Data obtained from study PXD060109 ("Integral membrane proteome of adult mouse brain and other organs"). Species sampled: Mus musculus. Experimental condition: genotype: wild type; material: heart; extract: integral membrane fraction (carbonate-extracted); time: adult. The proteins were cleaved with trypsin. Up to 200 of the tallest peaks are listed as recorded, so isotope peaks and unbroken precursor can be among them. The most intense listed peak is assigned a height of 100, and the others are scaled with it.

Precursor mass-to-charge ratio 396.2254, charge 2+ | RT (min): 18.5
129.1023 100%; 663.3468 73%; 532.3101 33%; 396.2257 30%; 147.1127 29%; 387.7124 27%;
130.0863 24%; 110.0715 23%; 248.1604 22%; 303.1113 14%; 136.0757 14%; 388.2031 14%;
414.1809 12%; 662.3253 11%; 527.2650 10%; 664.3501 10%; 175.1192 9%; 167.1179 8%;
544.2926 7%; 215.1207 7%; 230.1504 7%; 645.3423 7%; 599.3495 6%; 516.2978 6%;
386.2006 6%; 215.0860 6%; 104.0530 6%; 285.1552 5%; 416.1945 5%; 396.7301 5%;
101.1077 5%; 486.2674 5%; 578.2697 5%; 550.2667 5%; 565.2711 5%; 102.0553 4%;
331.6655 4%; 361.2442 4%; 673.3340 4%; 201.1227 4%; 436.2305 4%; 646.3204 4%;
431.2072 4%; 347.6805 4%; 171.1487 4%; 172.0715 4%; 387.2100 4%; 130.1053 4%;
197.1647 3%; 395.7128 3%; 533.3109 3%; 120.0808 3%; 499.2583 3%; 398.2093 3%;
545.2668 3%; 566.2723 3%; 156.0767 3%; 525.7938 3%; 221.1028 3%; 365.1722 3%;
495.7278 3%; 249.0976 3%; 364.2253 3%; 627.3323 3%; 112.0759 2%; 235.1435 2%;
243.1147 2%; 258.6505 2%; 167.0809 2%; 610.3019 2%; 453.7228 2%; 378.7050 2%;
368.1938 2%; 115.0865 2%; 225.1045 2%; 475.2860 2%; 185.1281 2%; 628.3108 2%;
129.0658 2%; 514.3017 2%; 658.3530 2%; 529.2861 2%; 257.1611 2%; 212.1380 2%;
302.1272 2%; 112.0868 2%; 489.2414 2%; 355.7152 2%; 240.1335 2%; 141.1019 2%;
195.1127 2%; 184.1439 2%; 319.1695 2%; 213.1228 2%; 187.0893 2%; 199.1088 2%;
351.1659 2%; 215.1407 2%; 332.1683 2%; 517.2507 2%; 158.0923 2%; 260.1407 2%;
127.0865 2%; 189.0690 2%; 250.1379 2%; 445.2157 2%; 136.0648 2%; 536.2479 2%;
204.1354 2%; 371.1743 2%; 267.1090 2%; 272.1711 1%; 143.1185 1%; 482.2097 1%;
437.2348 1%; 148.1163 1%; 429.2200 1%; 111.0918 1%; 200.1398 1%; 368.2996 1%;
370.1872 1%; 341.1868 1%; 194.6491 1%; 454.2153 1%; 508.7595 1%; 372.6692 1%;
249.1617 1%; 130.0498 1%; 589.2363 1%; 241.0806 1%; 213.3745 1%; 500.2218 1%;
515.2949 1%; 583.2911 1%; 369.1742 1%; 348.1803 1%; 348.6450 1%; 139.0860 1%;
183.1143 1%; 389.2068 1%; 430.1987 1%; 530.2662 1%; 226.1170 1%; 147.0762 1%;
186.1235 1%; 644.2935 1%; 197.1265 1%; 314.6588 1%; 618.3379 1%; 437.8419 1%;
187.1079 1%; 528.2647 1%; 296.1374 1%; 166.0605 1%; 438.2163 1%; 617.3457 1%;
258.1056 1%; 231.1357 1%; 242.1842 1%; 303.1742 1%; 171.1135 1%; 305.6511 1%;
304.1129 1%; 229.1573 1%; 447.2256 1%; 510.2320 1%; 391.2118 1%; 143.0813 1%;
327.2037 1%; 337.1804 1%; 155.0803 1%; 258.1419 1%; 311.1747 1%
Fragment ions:
mz,ion
147.1127,y1
248.1604,y2
361.2442,y3
475.2860,y4
532.3101,y5
663.3468,y6
260.1407,b2
431.2072,b4
544.2926,b5
645.3423,b6
129.1023,y1-18
130.0863,y1-17
230.1504,y2-18
231.1357,y2-17
514.3017,y5-18
258.1419,y5-17^2
646.3204,y6-17
243.1147,b2-17
414.1809,b4-17
527.2650,b5-17
627.3323,b6-18
628.3108,b6-17
314.6588,b6-17^2
101.1077,a1
516.2978,a5
617.3457,a6
387.7124,p-17^2
396.2257,p^2
172.0715,int(GN)
189.0690,int(MG)
197.1265,int(IT-18)
215.1407,int(IT)
285.1552,int(GNI)
303.1113,int(MGN)
386.2006,int(GNIT)
416.1945,int(MGNI)
104.0530,immonium M
130.1053,y1-18+i
148.1163,y1+i
249.1617,y2+i
304.1129,int(MGN)+i
396.7301,p^2+i
528.2647,b5-17+i
533.3109,y5+i
664.3501,y6+i
Interpretation: KMGNITK
Reliability: 0.99
Could also be: none found
Chemical formula: C33H62N10O10S | Calculated mass: 790.4371 Da | Precursor mass error: -1.1 ppm | Intensity explained: 60% | Neutral mass: 790.436 Da | Order not fixed by the main ion series: none